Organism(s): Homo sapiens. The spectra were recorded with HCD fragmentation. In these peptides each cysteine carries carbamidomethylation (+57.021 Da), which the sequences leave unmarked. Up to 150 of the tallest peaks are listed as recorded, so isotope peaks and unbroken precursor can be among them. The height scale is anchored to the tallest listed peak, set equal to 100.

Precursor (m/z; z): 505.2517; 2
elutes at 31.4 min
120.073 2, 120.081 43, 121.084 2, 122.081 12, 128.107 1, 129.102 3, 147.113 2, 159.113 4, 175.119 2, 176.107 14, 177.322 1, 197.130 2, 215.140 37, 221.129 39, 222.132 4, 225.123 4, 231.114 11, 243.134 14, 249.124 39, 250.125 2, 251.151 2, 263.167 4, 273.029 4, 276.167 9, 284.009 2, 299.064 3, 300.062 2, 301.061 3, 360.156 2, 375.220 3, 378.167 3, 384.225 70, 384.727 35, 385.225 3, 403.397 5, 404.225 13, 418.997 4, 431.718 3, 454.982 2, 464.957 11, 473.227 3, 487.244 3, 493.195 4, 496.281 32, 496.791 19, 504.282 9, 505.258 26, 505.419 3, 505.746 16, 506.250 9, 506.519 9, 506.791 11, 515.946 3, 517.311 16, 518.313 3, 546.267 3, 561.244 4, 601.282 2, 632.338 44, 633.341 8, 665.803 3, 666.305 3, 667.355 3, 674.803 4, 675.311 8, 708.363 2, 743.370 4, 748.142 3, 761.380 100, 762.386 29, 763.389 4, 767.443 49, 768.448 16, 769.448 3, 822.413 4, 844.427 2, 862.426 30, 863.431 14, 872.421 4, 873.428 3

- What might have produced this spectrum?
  {"FTEDIQTR": "99%"}

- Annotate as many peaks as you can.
  120.08  imm F
121.08  imm F 13C
175.12  y1
221.13  a2
222.13  a2 13C
231.11  b2-18
249.12  b2
250.13  b2 13C
276.17  y2
360.16  b3-18
378.17  b3
404.23  y3
431.72  y7^2
493.20  b4
517.31  y4
518.31  y4 13C
632.34  y5
633.34  y5 13C
743.37  y6-18
761.38  y6
762.39  y6 13C
763.39  y6 13C2
862.43  y7
863.43  y7 13C

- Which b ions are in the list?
  b2, b3 and b4.

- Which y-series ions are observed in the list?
  y1, y2, y3, y4, y5, y6 and y7.

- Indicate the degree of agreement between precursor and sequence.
  Theory gives m/z 505.2511; the error is then +1.2 ppm.